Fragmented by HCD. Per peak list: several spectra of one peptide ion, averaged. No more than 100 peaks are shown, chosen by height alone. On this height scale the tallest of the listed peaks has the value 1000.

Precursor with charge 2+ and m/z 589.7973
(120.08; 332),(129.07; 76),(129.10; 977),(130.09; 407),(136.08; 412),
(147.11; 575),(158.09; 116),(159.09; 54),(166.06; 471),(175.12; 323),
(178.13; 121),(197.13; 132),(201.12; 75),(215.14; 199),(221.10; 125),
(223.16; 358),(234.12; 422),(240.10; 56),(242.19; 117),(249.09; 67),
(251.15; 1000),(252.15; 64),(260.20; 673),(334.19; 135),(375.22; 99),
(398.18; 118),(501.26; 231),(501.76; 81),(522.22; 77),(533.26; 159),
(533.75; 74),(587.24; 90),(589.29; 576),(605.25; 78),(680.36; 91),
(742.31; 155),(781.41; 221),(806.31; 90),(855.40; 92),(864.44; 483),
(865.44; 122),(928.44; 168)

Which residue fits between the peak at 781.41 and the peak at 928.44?
Spacing 147.03 -> methionine (M) with oxidation, residue mass 147.04.

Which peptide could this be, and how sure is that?
* LHM[+15.9949]TGTFDLK | confident, 99%

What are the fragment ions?
y1 +K = 147.11, y2 +L = 260.20, y3 +D = 375.22, y6 +GTF = 680.36, y7 +T = 781.41, y8 +M[+15.9949] = 928.44, y9^2 +H = 533.26, b2 +LH = 251.15, b3 +M[+15.9949] = 398.18, y1-18 = 129.10, y1-17 = 130.09, y2-18 = 242.19, y8-64 = 864.44, y9-64^2 = 501.26, b3-64 = 334.19, b8-64 = 855.40, a2 = 223.16, M[+15.9949]T internal = 249.09, immonium F = 120.08, b2 13C = 252.15, y9-64^2 13C = 501.76, y9^2 13C = 533.75, y8-64 13C = 865.44